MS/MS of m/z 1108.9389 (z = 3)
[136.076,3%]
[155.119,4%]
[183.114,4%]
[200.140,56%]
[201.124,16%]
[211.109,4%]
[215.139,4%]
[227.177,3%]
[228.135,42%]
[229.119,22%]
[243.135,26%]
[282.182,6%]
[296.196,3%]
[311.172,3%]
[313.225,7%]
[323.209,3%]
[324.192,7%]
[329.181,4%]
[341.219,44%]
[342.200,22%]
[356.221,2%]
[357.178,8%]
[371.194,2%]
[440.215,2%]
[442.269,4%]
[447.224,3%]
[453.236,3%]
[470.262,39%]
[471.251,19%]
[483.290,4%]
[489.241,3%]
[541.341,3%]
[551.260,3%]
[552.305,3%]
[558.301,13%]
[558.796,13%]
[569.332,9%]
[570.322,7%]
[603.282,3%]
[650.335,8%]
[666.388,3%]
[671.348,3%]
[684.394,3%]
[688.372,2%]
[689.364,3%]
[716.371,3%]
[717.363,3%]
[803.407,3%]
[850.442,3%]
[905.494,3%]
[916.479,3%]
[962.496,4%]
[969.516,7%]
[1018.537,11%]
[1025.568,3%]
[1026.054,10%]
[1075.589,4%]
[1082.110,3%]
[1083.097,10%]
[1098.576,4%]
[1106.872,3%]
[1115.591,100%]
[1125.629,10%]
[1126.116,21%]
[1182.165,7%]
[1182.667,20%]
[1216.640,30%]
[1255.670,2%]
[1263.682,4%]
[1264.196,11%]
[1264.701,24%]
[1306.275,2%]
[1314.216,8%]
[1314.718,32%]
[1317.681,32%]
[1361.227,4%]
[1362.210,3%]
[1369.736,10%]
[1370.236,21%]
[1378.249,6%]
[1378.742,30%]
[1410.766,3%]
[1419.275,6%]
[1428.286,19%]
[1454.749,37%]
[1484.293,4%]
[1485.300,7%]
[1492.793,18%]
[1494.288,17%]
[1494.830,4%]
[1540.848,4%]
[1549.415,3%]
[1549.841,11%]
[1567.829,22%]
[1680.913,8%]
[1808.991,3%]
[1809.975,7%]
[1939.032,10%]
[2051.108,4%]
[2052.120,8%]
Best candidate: NLLEVQTYISILQQ[Deamidated]IIHTTPPASIVTSGMR - 75%; or NLLEVQTYISILQ[Deamidated]QIIHTTPPASIVTSGMR - 20%
Species: Homo sapiens; Neutral mass: 3323.795 Da
Assignments (best match): imm. Y (136.076); IS-H2O internal (183.114); a2 (200.140); IS internal (201.124); b2-NH3 (211.109); LE-CO internal (215.139); LL internal (227.177); b2 (228.135); EV internal (229.119); LE internal (243.135); VQT-H2O internal (311.172); a3 (313.225); b3-H2O (323.209); b3-NH3 (324.192); VQT internal (329.181); b3 (341.219); LLE internal (356.221); EVQ internal (357.178); LQQ[Deamidated] internal (371.194); a4 (442.269); b4-NH3 (453.236); b4 (470.262); a5 (541.341); y5 (551.260); b5-NH3 (552.305); y11++ (558.301); b5 (569.332); y6 (650.335); y8 (850.442); y17++ (905.494); y18++ (969.516); y10 (1018.537); y19++ (1026.054); y11-NH3 (1098.576); y11 (1115.591); y21++ (1126.116); y22++ (1182.667); y12 (1216.640); y23-NH3++ (1255.670); y23++ (1264.196); y23++ M+1 (1264.701); y24++ (1314.718); y13 (1317.681); y25-H2O++ (1369.736); y25-NH3++ (1370.236); y25++ (1378.742); y26-H2O++ (1419.275); y26++ (1428.286); y14 (1454.749); y27-NH3++ (1484.293); y27++ (1492.793); y28-NH3++ (1540.848); y15-H2O (1549.841); y15 (1567.829); y16 (1680.913); y17 (1809.975); y19 (2051.108); y19 M+1 (2052.120)

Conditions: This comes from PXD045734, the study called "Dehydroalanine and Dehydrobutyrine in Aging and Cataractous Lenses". Species sampled: Homo sapiens. Sample details: material: lens fiber cells; extract: urea-insoluble fraction; lens region: outer nucleus. Proteolysis was carried out with trypsin. Run on Q Exactive, fragmented with HCD.